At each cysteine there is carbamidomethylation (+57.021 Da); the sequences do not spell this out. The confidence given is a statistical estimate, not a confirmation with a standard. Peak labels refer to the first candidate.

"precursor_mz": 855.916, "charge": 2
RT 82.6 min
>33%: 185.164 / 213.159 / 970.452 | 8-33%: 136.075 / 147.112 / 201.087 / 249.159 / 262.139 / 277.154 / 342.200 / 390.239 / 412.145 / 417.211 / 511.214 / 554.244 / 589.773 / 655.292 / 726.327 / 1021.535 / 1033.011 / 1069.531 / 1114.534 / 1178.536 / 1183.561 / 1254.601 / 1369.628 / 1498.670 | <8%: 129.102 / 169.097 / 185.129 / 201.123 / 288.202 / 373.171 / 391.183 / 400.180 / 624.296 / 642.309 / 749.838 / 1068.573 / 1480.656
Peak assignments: y1 = 147.112, y2 = 262.139, y3 = 391.183, y4 = 554.244, y5 = 655.292, y6 = 726.327, y8 = 970.452, y9 = 1069.531, y10 = 1183.561, y11 = 1254.601, y12 = 1369.628, y13 = 1498.670, y13²⁺ = 749.838, b2 = 213.159, b3 = 342.200, b6 = 642.309, y1-H2O = 129.102, y3-H2O = 373.171, y13-H2O = 1480.656, b6-H2O = 624.296, a2 = 185.164, N(deam)ANV internal = 400.180, Imm-Y = 136.075
Sequence: VIEN(deam)ANVIMATYEDK (firm)
Formula: C74H119N17O27S
Explained intensity: 71%
From protein: Tr-type G domain-containing protein (AXG93_1040s1360, A0A176VGF7)
Location: 181-195
Organism: Marchantia polymorpha
Neutral mass: 1709.817 Da

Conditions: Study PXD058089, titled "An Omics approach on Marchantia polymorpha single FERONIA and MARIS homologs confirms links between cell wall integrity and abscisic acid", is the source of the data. Sampled organism(s): Marchantia polymorpha. Conditions of this sample: run type: fraction series; material: thallus with rhizoids; pooled conditions: Tak-1, Tak-2, Mpfer-1, Mpmri-1; extract: strong cation exchange fractionation; fraction: SCX fraction 5. Digestion was done with trypsin. Spectra were acquired by HCD fragmentation; the instrument was Q Exactive Plus.